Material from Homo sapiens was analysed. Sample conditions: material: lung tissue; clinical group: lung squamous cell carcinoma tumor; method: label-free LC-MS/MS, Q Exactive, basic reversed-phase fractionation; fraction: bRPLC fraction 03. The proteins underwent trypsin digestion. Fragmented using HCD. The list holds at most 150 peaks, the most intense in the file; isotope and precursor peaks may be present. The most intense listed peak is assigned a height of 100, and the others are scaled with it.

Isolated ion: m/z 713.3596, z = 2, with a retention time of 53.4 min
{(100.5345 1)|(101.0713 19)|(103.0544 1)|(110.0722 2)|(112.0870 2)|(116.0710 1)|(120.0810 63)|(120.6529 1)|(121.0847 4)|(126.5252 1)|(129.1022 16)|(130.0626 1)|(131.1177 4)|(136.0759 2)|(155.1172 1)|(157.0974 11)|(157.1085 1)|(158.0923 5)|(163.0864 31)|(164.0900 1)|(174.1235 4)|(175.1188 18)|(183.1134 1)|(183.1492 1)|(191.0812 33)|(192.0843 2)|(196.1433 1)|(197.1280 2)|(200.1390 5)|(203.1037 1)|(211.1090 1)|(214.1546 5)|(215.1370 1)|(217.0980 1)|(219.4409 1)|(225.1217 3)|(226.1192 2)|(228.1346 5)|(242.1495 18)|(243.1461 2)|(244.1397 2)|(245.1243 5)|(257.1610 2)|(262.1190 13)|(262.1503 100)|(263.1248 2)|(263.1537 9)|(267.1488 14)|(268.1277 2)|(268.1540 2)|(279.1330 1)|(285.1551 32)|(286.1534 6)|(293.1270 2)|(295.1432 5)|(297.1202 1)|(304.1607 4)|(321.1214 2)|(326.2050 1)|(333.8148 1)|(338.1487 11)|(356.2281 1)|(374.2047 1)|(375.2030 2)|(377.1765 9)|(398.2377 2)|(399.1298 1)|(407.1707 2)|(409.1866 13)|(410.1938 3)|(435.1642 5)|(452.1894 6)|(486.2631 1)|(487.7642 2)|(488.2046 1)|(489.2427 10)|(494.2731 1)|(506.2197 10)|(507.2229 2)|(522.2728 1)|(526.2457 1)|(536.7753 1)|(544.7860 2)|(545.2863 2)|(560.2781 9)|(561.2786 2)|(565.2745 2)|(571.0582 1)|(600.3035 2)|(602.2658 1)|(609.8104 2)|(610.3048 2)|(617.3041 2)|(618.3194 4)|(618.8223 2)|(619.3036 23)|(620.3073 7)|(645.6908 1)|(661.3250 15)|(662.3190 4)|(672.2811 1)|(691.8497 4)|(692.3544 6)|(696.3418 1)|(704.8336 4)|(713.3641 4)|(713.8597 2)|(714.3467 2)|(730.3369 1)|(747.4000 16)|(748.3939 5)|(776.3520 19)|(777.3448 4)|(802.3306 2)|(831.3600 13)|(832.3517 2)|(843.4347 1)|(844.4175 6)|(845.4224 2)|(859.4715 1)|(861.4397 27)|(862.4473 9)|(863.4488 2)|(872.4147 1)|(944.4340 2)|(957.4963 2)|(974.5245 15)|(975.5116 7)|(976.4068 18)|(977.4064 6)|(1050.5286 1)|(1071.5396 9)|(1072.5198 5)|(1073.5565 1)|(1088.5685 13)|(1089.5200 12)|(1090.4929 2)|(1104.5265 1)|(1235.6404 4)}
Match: (carb)-FFNLNKLEDSR (99%)
PTMs: carbamylation on the N-terminus
Chemical formula: C63H96N18O20
Precursor mass error: -0.1 ppm
Matched intensity: 58%
From protein: Cytoplasmic aconitate hydratase (ACO1, P21399)
Residues: 21-31
Taxon: Homo sapiens
Precursor neutral mass: 1424.705 Da
Order taken from the database: none
Peaks accounted for:
112.0870,imm. R-NH3
120.0810,imm. F
121.0847,imm. F M+1
157.1085,y1-H2O
158.0923,y1-NH3
163.0864,a1
164.0900,a1 M+1
175.1188,y1
191.0812,b1
192.0843,b1 M+1
200.1390,internal NL-CO
228.1346,internal NL
243.1461,internal NK
244.1397,y2-H2O
245.1243,y2-NH3
262.1190,internal FN
262.1503,y2
263.1248,internal FN M+1
263.1537,y2 M+1
338.1487,b2
356.2281,internal LNK
374.2047,y6 2+
375.2030,internal FNL
377.1765,y3
435.1642,b3-NH3
452.1894,b3
487.7642,y8 2+
488.2046,y4-H2O
489.2427,internal FNLN
506.2197,y4
507.2229,y4 M+1
544.7860,y9 2+
545.2863,y9 2+ M+1
565.2745,b4
609.8104,y10-NH3 2+
617.3041,b10-H2O 2+
618.3194,y10 2+
618.8223,y10 2+ M+1
619.3036,y5
620.3073,y5 M+1
747.4000,y6
843.4347,y7-H2O
844.4175,y7-NH3
845.4224,y7-NH3 M+1
861.4397,y7
862.4473,y7 M+1
863.4488,y7 M+2
957.4963,y8-NH3
974.5245,y8
1071.5396,y9-NH3
1088.5685,y9
1235.6404,y10